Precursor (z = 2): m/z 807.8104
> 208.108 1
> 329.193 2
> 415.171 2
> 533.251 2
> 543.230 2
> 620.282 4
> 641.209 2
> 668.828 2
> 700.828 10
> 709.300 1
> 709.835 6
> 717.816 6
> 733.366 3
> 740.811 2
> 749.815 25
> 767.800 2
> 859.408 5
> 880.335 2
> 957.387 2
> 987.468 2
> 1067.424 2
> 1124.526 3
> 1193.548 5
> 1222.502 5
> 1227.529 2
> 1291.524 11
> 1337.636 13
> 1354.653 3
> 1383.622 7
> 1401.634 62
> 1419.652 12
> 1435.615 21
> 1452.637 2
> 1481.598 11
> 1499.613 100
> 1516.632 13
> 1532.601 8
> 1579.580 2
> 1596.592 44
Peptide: QPS(ph)HQGS(ph)ISGM(ox)GPR
Confidence: probable
Formula: C58H97N21O27P2S
Theoretical neutral mass: 1613.6059 Da
Share of listed intensity explained: 11%
Backbone bonds with an ion: 7 of 13
Species: Exaiptasia diaphana
Neutral mass: 1613.606 Da
Stretches of unproven order: Q1-S3, G6-S7, G10-M11, G12-R14
Annotation: {"b2-H2O": 208.11, "y3": 329.19, "y5": 533.25, "y10²⁺": 543.23, "y6": 620.28, "b5-NH3": 641.21, "y7": 733.37, "y9-H3PO4": 859.41, "y9": 957.39, "y10-H3PO4": 987.47, "y10-H2O": 1067.42, "y11-H3PO4": 1124.53, "y11": 1222.50, "y12-H3PO4": 1291.52}

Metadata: Material from Exaiptasia diaphana was analysed. Conditions of this sample: material: whole anemones; extract: TiO2 phosphopeptide enrichment after high pH fractionation. The digesting enzyme was trypsin. Note that fragments of known charge are reported as if singly charged.